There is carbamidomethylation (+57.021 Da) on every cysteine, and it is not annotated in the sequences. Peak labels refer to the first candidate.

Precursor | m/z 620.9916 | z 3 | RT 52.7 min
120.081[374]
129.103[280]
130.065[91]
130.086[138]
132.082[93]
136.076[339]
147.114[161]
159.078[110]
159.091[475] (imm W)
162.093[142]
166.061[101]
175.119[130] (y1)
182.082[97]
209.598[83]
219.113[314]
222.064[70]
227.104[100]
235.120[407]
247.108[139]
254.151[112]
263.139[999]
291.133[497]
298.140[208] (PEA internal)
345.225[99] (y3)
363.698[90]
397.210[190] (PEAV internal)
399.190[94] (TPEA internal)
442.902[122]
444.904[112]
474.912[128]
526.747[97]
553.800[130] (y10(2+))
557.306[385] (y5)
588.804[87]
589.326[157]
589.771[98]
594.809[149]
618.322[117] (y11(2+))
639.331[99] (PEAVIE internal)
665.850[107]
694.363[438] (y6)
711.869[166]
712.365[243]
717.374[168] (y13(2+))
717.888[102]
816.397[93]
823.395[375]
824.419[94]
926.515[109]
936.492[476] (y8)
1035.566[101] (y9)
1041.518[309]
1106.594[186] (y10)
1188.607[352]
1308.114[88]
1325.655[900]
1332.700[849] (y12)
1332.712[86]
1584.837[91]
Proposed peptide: AGLWTPEAVIEHPDAVR (prob. 0.99)
Elemental formula: C84H129N23O25
Backbone bonds with an ion: 10 of 16
From protein: S-methylmethionine--homocysteine S-methyltransferase BHMT2 (BHMT2, Q9H2M3)
Location: 41-57
Taxon: Homo sapiens
Neutral mass: 1859.953 Da
Order taken from the database: A1-W4, I10-E11, P13-D14, A15-V16

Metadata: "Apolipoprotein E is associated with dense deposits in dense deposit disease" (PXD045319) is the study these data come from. Species: Homo sapiens. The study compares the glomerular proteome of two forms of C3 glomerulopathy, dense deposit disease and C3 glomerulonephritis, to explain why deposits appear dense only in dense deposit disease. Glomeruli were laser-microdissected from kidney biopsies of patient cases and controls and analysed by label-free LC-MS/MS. The sample: material: laser-microdissected glomeruli (FFPE kidney biopsy). Cleaved with trypsin.